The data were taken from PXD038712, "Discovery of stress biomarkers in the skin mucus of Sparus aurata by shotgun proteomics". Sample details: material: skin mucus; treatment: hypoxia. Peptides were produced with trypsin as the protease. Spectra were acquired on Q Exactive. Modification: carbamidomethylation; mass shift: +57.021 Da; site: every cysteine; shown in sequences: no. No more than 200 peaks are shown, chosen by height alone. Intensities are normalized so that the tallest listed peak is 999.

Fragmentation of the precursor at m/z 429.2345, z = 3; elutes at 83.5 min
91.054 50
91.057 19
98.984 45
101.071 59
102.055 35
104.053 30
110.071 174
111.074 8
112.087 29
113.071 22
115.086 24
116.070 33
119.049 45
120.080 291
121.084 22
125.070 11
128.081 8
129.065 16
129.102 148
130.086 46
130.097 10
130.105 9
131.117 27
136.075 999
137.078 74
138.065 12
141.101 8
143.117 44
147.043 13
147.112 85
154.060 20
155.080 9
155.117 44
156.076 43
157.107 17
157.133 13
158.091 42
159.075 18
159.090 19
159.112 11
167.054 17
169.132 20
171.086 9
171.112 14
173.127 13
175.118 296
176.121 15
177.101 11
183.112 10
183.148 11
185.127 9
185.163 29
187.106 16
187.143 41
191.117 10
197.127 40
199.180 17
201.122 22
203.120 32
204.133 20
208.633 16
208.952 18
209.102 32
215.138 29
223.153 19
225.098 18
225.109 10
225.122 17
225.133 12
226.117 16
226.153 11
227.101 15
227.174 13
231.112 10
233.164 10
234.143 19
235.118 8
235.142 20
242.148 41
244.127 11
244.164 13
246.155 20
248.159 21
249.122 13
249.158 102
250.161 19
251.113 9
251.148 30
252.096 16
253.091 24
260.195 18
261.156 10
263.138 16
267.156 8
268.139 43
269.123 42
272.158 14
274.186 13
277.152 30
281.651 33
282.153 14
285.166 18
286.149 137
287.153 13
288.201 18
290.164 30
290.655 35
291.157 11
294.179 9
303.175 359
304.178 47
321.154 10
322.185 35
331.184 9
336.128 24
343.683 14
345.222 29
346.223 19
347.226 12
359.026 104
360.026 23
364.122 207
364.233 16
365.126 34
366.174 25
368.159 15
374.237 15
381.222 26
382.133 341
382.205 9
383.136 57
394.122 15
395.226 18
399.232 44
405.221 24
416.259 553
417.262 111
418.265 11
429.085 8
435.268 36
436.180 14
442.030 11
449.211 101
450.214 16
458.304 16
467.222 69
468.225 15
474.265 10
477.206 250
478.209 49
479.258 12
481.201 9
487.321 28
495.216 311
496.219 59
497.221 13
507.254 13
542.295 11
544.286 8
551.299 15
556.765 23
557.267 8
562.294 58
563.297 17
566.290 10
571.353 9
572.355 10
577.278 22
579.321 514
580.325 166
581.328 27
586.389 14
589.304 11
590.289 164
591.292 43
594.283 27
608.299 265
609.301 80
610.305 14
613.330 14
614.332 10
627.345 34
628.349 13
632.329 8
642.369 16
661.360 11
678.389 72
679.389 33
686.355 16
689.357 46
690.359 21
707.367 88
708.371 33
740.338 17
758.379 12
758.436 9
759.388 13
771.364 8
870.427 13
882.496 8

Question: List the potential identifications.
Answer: EDHILVYLQR
Reliability: confident, 99%

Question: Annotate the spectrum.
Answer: immonium Y at 136.08, y3 at 416.26, y4 at 579.32, y2 at 303.18, b3 at 382.13, b4 at 495.22, y1 at 175.12, b5 at 608.30, b4-H2O at 477.21, b3-H2O at 364.12, immonium H at 110.07, y4 isotope at 580.33, b5-H2O at 590.29, y2-NH3 at 286.15, y3 isotope at 417.26, internal-YL-CO at 249.16, b6 at 707.37, b5 isotope at 609.30, immonium Y isotope at 137.08, y5 at 678.39, a4 at 467.22, immonium Q at 101.07, b4 isotope at 496.22, y4-NH3 at 562.29, b3 isotope at 383.14, b4-H2O isotope at 478.21, y2 isotope at 304.18, b6-H2O at 689.36, y3-NH3 at 399.23, b5-H2O isotope at 591.29, y1-NH3 at 158.09, internal-LQ at 242.15, a1 at 102.06, b3-H2O isotope at 365.13, b6 isotope at 708.37, y4-NH3++ at 281.65, y5 isotope at 679.39, internal-HI at 251.15, y4++ at 290.16, internal-YL at 277.15, immonium R-NH3 at 112.09, y4 2nd isotope at 581.33, internal-DHI at 366.17, internal-DH at 253.09, b6-H2O isotope at 690.36, internal-VY-CO at 235.14, internal-HI-CO at 223.15, internal-YL-CO isotope at 250.16, y2-H2O at 285.17, internal-DH-CO at 225.10, y1-H2O at 157.11, internal-IL-CO at 199.18, y4-NH3 isotope at 563.30, internal-VY at 263.14, internal-HIL at 364.23, y3++ at 208.63, y1 isotope at 176.12, a4 isotope at 468.23, b5 2nd isotope at 610.31, y4-NH3++ isotope at 282.15, b7 at 870.43, internal-IL at 227.17, y2-NH3 isotope at 287.15, b4 2nd isotope at 497.22, internal-DHIL at 479.26, y5-NH3 at 661.36, y3 2nd isotope at 418.27, y5-NH3++ at 331.18, immonium H isotope at 111.07

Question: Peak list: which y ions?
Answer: y1, y2, y3, y4 and y5.

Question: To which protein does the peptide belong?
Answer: Alpha-2-macroglobulin-like (LOC115574604, A0A671U9S6), residues 1387 to 1396 (other genes whose proteins hold it: 3).

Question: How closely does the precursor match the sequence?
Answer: Calculation gives m/z 429.2348, hence an error of -0.7 ppm.